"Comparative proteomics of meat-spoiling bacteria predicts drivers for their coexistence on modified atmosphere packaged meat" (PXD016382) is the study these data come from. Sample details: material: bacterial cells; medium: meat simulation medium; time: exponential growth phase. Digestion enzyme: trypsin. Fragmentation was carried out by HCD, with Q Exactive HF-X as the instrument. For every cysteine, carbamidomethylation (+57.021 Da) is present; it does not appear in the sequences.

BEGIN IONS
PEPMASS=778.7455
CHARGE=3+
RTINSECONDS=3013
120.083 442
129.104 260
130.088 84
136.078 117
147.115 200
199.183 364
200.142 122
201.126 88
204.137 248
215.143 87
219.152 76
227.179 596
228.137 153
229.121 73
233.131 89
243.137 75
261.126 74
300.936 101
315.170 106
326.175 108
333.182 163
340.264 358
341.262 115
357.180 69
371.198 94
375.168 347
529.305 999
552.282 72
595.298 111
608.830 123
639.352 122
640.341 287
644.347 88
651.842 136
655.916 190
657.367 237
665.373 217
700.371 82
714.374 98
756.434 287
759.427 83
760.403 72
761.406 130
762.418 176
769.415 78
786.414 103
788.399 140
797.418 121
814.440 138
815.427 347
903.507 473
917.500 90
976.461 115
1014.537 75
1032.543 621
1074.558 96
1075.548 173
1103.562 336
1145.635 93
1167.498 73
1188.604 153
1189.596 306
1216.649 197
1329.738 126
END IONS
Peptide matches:
#1 KLVEEN[Deamidated]TPYNIEFVQPVEGK [95%]
Mods: deamidation on N6 | Chemical formula: C106H164N24O35 | Calculated monoisotopic mass: 2333.1791 Da | Precursor mass error: +15.2 ppm | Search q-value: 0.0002
Identified fragments: 147.115 = y1 +K; 204.137 = y2 +G; 333.182 = y3 +E; 529.305 = y5 +PV; 657.367 = y6 +Q; 756.434 = y7 +V; 903.507 = y8 +F; 1032.543 = y9 +E; 1145.635 = y10 +I; 760.403 = y13^2+ +PYN; 1103.562 = y19^2+; 341.262 = b3 +KLV; 714.374 = b6 +EEN[Deamidated]; 815.427 = b7 +T; 1075.548 = b9 +PY; 1189.596 = b10 +N; 595.298 = b10^2+; 651.842 = b11^2+ +I; 129.104 = y1-18; 130.088 = y1-17; 315.170 = y3-18; 639.352 = y6-18; 640.341 = y6-17; 1014.537 = y9-18; 797.418 = b7-18; 200.142 = int. NI-28; 201.126 = int. VE-28; 215.143 = int. IE-28; 228.137 = int. NI; 229.121 = int. VE; 233.131 = int. PY-28; 243.137 = int. IE; 261.126 = int. PY; 326.175 = int. PVE; 357.180 = int. NIE; 375.168 = int. PYN; 120.083 = imm(F); 136.078 = imm(Y)